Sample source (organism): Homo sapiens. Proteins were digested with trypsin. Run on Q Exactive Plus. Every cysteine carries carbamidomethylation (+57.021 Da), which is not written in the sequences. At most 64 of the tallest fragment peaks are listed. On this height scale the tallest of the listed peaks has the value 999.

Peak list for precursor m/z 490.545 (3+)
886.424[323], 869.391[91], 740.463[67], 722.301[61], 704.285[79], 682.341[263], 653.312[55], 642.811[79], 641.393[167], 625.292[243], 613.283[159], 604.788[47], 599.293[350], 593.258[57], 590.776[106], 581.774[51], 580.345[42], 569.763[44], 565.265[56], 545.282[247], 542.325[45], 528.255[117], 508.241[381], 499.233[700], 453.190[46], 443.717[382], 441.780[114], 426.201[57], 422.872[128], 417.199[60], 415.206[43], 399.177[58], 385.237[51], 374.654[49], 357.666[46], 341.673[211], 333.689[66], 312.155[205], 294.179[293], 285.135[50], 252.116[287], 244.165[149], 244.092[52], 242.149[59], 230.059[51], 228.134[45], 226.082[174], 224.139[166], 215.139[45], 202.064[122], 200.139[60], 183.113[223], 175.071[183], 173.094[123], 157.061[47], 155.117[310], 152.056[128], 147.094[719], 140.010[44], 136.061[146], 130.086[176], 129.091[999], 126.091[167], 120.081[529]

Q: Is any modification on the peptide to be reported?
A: Yes, specifically phosphorylation on S3.

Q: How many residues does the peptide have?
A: 12 residues in total.

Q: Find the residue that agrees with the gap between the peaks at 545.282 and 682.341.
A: The difference is 137.059, which corresponds to histidine (H), residue mass 137.059.

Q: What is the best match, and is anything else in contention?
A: {"SSS(ph)LEGFHNHFK": 0.95}

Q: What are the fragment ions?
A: 120.081 is immonium F, 130.086 is y1-NH3, 157.061 is b2-H2O, 175.071 is b2, 244.092 is b3-H3PO4, 285.135 is int(FH), 294.179 is y2, 341.673 is y5^2, 399.177 is int(FHN), 415.206 is y6^2, 443.717 is y7^2, 499.233 is y8-H2O^2, 508.241 is y8^2, 528.255 is y4-NH3, 545.282 is y4, 599.293 is y10-H3PO4^2, 642.811 is y11-H3PO4^2, 682.341 is y5, 869.391 is y7-NH3, 886.424 is y7

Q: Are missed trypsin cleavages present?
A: No missed cleavages.

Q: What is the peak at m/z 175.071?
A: Identity of m/z 175.071: b2 - the first 2 residues (SS), charge 1+.